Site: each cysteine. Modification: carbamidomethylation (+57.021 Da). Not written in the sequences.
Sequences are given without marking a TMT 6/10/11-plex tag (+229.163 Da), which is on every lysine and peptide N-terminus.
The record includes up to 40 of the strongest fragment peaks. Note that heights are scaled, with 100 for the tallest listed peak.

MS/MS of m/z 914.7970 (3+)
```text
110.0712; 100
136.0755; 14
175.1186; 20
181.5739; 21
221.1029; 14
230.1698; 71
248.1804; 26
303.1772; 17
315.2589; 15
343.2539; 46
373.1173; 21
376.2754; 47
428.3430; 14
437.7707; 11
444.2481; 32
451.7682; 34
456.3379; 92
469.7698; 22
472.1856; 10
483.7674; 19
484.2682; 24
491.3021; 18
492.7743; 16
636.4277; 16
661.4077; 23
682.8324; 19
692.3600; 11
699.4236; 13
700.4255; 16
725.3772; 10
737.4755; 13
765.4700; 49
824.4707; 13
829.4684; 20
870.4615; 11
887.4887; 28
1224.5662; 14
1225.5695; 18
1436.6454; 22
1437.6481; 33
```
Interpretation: LIPM(ox)EHVQLPDCVLQYEEQR
Match confidence: very likely
Alternatives: -
Elemental formula: C117[13C]4H193N30[15N]O37S2
Calculated monoisotopic mass: 2741.3720 Da
Mass error: -1.0 ppm
Share of listed intensity explained: 61%
Bonds covered: 9 of 19
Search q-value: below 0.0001
Source protein: Caytaxin (Atcay, Q8BHE3)
Location: 308-327
Observed mass: 2741.369 Da
Identified fragments:
mz,ion
110.0712,immonium H
136.0755,immonium Y
175.1186,y(1)
230.1698,whole tag
303.1772,y(2)
315.2589,a(1)
343.2539,b(1)
373.1173,internal PDC
428.3430,a(2)
456.3379,b(2)
472.1856,internal PDCV
483.7674,b(6) 2+
636.4277,b(4)-CH4SO
700.4255,b(4)
765.4700,b(5)-CH4SO
829.4684,b(5)
1224.5662,y(9)
1225.5695,y(9) isotope
1436.6454,y(11)
1437.6481,y(11) isotope

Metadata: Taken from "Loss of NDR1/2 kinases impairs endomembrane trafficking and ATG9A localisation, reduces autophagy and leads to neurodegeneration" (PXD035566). Sample organism: Mus musculus. Experimental condition: strain: C57BL/6J background; material: hippocampus; time: postnatal day 20; extract: total proteome (phospho-enrichment flow-through), high-pH reversed-phase fraction; tmt mix: 5 control and 5 Ndr1/2 double knockout hippocampi; fraction: high-pH fraction 4. Protease used: trypsin. Note that the data were acquired on Orbitrap Eclipse with HCD fragmentation.